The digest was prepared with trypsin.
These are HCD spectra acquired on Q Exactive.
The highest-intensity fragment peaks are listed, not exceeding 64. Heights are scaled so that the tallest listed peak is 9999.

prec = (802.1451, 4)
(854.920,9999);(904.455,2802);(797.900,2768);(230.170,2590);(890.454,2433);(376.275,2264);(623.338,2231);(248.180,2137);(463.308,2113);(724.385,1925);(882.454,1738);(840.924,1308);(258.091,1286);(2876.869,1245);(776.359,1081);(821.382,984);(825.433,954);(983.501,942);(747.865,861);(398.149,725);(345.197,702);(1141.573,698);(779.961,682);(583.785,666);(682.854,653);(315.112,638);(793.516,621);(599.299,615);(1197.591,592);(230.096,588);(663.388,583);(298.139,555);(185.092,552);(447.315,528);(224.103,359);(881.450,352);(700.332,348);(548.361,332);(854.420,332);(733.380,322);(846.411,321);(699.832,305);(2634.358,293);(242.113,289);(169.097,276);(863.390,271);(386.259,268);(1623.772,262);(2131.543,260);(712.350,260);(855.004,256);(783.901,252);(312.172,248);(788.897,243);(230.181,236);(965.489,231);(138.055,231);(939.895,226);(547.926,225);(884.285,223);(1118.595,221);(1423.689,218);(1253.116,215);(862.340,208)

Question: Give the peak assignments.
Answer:
y1 +K[TMT6plex]	376.275
y2 +S	463.308
y3 +C[Carbamidomethyl]	623.338
y3(2+)	312.172
y4 +T	724.385
y5 +T	825.433
y6 +G	882.454
y7 +T	983.501
y9 +GT	1141.573
y11(2+) +PC[Carbamidomethyl]	699.832
b1 +[TMT6plex]-D	345.197
b5	776.359
b6 +S	863.390
b8(2+) +FR	583.785
b10(2+) +VV	682.854
b11(2+) +T	733.380
b12(2+) +E	797.900
b13(2+) +N	854.920
b14(2+) +V	904.455
y7-H2O	965.489
b12-H2O(2+)	788.897
b13-NH3(2+)	846.411
int. PC[Carbamidomethyl]-CO	230.096
int. PC[Carbamidomethyl]	258.091
int. PC[Carbamidomethyl]G	315.112
intact tag	230.170
y11(2+) isotope	700.332

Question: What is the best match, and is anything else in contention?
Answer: [TMT6plex]-DSTQDSFRVVTENVPC[Carbamidomethyl]GTTGTTC[Carbamidomethyl]SK[TMT6plex] (confident, 99%)

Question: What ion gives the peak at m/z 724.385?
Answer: Identity of m/z 724.385: y4 - the last 4 residues (TCSK), charge 1+.

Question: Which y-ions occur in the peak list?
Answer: y1, y2, y3, y4, y5, y6, y7, y9 and y11.

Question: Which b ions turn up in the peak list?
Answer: b1, b5, b6, b8, b10, b11, b12, b13 and b14.

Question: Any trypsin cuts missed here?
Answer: Yes: after R8 (1 in all).